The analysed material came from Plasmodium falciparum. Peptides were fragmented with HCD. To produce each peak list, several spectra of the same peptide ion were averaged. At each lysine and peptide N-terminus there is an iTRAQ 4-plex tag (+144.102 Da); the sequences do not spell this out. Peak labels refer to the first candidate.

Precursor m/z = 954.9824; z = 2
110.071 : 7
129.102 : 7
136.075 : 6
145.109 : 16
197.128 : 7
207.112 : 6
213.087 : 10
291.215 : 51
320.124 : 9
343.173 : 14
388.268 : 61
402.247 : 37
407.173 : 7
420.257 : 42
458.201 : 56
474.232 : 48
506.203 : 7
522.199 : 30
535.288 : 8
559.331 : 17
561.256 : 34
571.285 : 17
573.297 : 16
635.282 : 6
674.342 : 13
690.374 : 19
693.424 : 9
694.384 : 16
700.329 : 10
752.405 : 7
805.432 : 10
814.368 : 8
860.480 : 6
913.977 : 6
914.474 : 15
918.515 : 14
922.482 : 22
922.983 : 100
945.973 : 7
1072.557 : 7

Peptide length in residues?
13 residues long.

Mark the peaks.
291.215 → y1 +K
420.257 → y2 +E
535.288 → y3 +D
805.432 → y5 +NR
918.515 → y6 +I
694.384 → y10++
407.173 → b2 +M[Oxidation]D
522.199 → b3 +D
635.282 → b4 +I
402.247 → y2-H2O
343.173 → b2-CH4SO
458.201 → b3-CH4SO
571.285 → b4-CH4SO
700.329 → b5-CH4SO
814.368 → b6-CH4SO
922.983 → prec-CH4SO++
945.973 → prec-H2O++
145.109 → intact tag

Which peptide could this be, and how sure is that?
M[Oxidation]DDIENIINRDEK
P(correct): 99%
Next best: n/a

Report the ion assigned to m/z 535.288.
Ion: y3. m/z: 535.288. Corresponds to the last 3 residues (DEK), charge 1+.